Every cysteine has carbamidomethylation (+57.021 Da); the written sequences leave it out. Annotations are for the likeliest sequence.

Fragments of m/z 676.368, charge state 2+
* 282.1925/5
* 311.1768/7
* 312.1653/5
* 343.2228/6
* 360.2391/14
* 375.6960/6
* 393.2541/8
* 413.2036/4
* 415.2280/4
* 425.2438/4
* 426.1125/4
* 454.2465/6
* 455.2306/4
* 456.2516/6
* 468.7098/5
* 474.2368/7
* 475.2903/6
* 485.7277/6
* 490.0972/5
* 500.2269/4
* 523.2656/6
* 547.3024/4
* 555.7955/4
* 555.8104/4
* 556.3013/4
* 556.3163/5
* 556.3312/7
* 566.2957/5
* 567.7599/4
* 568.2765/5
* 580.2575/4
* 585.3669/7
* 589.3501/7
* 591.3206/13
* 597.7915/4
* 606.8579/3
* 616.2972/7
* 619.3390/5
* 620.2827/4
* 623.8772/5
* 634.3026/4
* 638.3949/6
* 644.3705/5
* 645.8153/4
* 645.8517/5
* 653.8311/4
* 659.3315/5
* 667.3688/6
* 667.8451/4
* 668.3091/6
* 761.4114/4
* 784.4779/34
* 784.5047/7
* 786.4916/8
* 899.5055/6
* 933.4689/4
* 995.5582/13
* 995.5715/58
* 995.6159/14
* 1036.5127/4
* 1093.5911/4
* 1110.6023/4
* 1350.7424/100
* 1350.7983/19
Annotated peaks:
- 360.2391: y3
- 784.4779: y7
- 995.5582: y9
- 1110.6023: y10
- 555.7955: y10^2
- 591.3206: y11^2
- 568.2765: b6
- 1093.5911: y10-NH3
- 667.3688: prec-H2O^2
- 667.8451: prec-NH3^2
- 556.3013: y10^2+i
Candidate peptides:
  AVADPNPVIDGRK (confidence 0.90)
Molecular formula: C58H98N18O19
Theoretical neutral mass: 1350.7256 Da
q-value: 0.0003
Precursor neutral mass: 1350.721 Da
Order taken from the database: A1-V2, P5-N6, P7-D10, G11-K13

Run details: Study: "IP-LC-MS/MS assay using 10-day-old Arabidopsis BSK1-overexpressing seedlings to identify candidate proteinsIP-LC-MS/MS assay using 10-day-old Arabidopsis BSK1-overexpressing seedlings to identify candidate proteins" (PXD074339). The material is from Arabidopsis thaliana. The sample: material: seedlings; time: 10 days; extract: anti-GFP immunoprecipitation. Enzyme used for proteolysis: trypsin. Acquisition: CID on timsTOF Pro.